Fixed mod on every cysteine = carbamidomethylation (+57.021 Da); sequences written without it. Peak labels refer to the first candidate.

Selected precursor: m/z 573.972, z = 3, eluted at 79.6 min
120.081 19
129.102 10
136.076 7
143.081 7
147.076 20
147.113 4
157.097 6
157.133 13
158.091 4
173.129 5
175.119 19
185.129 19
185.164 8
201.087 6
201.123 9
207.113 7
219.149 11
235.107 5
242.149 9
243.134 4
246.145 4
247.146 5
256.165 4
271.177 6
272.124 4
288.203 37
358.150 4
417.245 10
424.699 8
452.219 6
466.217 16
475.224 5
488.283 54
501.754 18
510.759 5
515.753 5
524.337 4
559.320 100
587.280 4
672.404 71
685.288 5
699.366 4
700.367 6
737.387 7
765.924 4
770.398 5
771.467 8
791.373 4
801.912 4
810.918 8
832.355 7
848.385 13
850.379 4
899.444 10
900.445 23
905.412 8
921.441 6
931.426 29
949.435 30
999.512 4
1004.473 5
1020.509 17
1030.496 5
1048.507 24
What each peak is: y1 +R at 175.119; y2 +L at 288.203; y3 +E at 417.245; y4 +A at 488.283; y5 +A at 559.320; y6 +L at 672.404; y7 +V at 771.467; y14 2+ at 737.387; y15 2+ +F at 810.918; b2 +VF at 247.146; b7 at 791.373; b8 +G at 848.385; b8 2+ at 424.699; b9 +T at 949.435; b9 2+ at 475.224; b10 +V at 1048.507; y1-NH3 at 158.091; y2-NH3 at 271.177; y15-H2O 2+ at 801.912; b9-H2O at 931.426; b9-H2O 2+ at 466.217; b10-H2O at 1030.496; b10-H2O 2+ at 515.753; a2 at 219.149; a9 at 921.441; a10 at 1020.509; internal-AA at 143.081; internal-LA-CO at 157.133; internal-TV-CO at 173.129; internal-LA at 185.129; internal-AE at 201.087; internal-TV at 201.123; internal-EL at 243.134; internal-LAA at 256.165; internal-AAE at 272.124; Imm-F at 120.081
Leading candidate: VFDRDGTGTVLAAELR (high)
PTMs: none; Molecular formula: C74H122N22O25; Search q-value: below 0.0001; Species: Nematostella vectensis; Measured neutral mass: 1718.894 Da

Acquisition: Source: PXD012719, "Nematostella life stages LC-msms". Sample organism: Nematostella vectensis. Proteins were digested with trypsin. For these measurements the instrument was Q Exactive and fragmentation was done by HCD.